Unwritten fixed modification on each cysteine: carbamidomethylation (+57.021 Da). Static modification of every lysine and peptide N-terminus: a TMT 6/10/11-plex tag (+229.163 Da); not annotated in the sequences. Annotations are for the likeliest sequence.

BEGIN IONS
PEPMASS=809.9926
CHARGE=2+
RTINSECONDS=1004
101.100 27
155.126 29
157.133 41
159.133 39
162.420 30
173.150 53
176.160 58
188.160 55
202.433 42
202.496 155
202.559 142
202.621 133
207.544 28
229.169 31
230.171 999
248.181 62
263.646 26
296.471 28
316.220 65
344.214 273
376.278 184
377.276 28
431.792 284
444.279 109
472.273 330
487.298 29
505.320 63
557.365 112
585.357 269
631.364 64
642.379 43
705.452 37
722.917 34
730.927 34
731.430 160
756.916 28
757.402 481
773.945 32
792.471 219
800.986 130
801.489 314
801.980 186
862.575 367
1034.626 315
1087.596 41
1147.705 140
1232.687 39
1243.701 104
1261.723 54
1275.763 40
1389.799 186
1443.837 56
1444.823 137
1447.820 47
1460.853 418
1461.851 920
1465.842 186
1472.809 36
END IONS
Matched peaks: 376.278: y1; 505.320: y2; 862.575: y3; 1034.626: y5; 1147.705: y6; 1275.763: y7; 344.214: b1; 472.273: b2; 585.357: b3; 642.379: b4; 757.402: b5; 1243.701: b7; 316.220: a1; 444.279: a2; 557.365: a3; 800.986: parent-H2O^2; 801.489: parent-NH3^2; 230.171: intact tag
Candidate sequences:
  NQIGDKEK, probability 0.99
Modified residues: only the fixed ones; Elemental formula: C62[13C]12H126N15[15N]3O21; Matched intensity: 51%; Cleavages seen: 7 of 7; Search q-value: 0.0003; Organism: Homo sapiens; Observed mass: 1617.971 Da; Residues whose order the peaks leave open: none

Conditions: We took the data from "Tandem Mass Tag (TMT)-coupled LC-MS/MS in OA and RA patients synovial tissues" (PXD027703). The sample was obtained from Homo sapiens. The sample: run type: fraction series; material: synovial tissue; mixed groups: rheumatoid arthritis pools and osteoarthritis pools; extract: high pH reversed-phase peptide fraction. Proteolysis was carried out with trypsin. MS/MS on Q Exactive, fragmentation by HCD.